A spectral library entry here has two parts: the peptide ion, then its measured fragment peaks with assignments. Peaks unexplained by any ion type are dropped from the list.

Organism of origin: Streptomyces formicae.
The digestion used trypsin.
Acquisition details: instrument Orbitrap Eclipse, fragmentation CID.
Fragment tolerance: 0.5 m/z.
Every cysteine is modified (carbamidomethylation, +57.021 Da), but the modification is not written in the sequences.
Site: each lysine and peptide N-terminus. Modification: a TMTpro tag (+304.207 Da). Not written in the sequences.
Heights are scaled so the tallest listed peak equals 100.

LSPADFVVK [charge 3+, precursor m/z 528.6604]
451.29	52	y1
468.74	24	b6 2+
517.75	100	b7 2+
550.41	83	y2
551.37	30	y2 iso1
567.81	46	b8 2+
574.36	2	a3
649.43	3	y3
673.46	6	b4
788.42	4	b5
935.48	7	b6
936.47	4	b6 iso1
Chance of being right: 99%

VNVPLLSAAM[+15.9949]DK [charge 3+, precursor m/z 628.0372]
357.19	16	y3 2+
392.70	22	y4 2+
428.30	19	y5 2+
451.32	46	y1
470.81	33	b6 2+
505.27	27	b7-H2O 2+
514.31	15	b7 2+
528.24	11	y7 2+
540.83	100	b8-H2O 2+
549.83	23	b8 2+
566.33	73	y2
567.35	14	y2 iso1
585.84	40	b9 2+
617.34	32	b3
658.79	25	b10 2+
713.34	71	y3
716.35	14	b11 2+
784.45	54	y4
785.43	11	y4 iso1
827.51	20	b5
940.57	32	b6
941.56	11	b6 iso1
942.44	13	y6
1027.59	17	b7
1098.64	20	b8
Chance of being right: 99%

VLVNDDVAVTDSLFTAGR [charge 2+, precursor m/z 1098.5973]
404.22	72	y4 or b1
517.34	42	b2
616.45	36	b3
751.44	100	y7
845.46	57	b5
960.47	71	b6
967.45	42	y9
1059.60	32	b7
1060.55	25	b7 iso1
1130.64	20	b8
1137.55	29	y11
1229.66	32	b9
1236.59	53	y12
1351.62	56	y13
1445.71	42	b11
1580.76	41	y15
1792.86	22	y17
Chance of being right: 99%

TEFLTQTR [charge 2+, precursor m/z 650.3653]
406.30	21	b1
505.33	14	y4
535.32	58	b2
641.41	100	prec-H2O 2+
682.40	33	b3
765.45	65	y6
795.50	68	b4
894.49	43	y7
896.51	38	b5
1006.56	12	b6-H2O
1024.53	28	b6
1125.57	41	b7
1126.50	12	b7 iso1
Chance of being right: 99%

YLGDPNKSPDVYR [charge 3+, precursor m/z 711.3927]
437.22	4	y3
681.32	14	y9-H2O 2+
690.54	100	y9 2+
736.31	1	y6
753.41	40	b4
754.40	9	b4 iso1
848.43	5	b10 2+
Chance of being right: 99%